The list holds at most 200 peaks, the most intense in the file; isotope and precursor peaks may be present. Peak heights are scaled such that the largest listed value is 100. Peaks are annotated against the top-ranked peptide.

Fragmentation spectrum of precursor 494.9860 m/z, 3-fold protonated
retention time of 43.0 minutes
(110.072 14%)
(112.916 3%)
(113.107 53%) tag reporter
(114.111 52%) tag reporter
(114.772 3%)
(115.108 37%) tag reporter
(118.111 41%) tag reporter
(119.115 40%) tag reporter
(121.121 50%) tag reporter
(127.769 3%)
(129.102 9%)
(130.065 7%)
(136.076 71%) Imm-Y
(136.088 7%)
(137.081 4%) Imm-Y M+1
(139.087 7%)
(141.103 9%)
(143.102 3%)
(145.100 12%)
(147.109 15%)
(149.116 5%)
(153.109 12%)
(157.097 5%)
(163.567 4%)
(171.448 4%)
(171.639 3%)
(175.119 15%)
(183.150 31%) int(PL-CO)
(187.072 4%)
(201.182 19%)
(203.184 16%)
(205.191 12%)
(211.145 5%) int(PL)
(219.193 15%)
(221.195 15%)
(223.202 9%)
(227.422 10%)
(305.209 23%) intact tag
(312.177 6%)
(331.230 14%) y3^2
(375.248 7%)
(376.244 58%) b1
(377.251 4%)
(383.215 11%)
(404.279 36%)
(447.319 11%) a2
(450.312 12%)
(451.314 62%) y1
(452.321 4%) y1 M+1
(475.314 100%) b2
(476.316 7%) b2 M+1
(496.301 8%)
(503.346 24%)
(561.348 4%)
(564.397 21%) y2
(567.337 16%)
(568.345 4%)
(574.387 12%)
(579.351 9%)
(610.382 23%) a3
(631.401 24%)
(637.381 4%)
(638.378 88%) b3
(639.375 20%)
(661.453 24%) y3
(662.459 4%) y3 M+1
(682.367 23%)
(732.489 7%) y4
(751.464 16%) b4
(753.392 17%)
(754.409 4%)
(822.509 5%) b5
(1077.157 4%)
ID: [iTRAQ8plex]-AVYIAPLK[iTRAQ8plex]
Probability: 0.99
Chemical formula: C57[13C]14H119N15[15N]2O16
Calculated monoisotopic mass: 1481.9431 Da
Precursor error: -4.7 ppm
Share of listed intensity explained: 63%
Backbone bonds with an ion: 7 of 7

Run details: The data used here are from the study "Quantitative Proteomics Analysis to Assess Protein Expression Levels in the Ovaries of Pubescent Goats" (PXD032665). This one is from Capra hircus. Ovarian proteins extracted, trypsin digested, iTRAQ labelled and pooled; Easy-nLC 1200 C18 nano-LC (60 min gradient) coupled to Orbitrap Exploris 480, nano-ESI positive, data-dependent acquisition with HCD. The digest was prepared with trypsin.